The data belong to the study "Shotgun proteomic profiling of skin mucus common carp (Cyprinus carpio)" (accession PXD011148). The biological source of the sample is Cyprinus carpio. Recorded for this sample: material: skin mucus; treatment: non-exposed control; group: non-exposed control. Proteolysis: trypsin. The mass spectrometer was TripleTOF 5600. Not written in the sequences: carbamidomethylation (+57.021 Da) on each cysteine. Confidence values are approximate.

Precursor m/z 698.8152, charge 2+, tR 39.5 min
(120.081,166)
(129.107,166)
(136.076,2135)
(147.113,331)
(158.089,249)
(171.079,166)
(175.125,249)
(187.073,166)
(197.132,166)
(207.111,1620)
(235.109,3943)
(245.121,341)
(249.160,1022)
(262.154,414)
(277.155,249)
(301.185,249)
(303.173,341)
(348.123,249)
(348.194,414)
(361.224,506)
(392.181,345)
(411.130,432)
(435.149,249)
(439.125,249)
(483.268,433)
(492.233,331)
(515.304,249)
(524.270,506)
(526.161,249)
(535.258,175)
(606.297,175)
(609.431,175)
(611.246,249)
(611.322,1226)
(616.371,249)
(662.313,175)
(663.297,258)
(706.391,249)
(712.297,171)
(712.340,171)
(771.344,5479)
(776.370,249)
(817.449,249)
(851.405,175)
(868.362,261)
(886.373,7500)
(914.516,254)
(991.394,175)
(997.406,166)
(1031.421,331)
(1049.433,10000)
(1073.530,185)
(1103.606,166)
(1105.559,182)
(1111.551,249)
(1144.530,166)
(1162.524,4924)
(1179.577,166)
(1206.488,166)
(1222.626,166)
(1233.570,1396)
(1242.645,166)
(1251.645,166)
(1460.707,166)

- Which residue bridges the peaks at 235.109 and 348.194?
  For a gap of 113.085, the match is leucine or isoleucine (L/I), with residue mass 113.084.

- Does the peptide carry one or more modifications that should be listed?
  No reportable modification.

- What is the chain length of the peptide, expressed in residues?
  11 amino acid residues.

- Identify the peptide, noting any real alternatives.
  YALYDCSYVSR
Certainty: confident
Runners-up: none

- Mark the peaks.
  y2 = 262.15, y3 = 361.22, y5 = 611.32, y6 = 771.34, y7 = 886.37, y8 = 1049.43, y9 = 1162.52, y10 = 1233.57, b2 = 235.11, b3 = 348.19, y2-NH3 = 245.12, y7-H2O = 868.36, y8-H2O = 1031.42, y9-H2O = 1144.53, a2 = 207.11, LY-CO internal = 249.16, LY internal = 277.16, LYD internal = 392.18, YDCS internal = 526.16, imm(Y) = 136.08

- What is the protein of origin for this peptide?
  Cofilin-2-like (cfl1l, A0A8C2K9K4), residues 78 to 88.

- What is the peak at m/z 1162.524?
  That's y9 at m/z 1162.524, in other words the last 9 residues (LYDCSYVSR), charge 1+.

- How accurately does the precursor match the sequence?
  Theory gives m/z 698.8137; the error is then +2.1 ppm.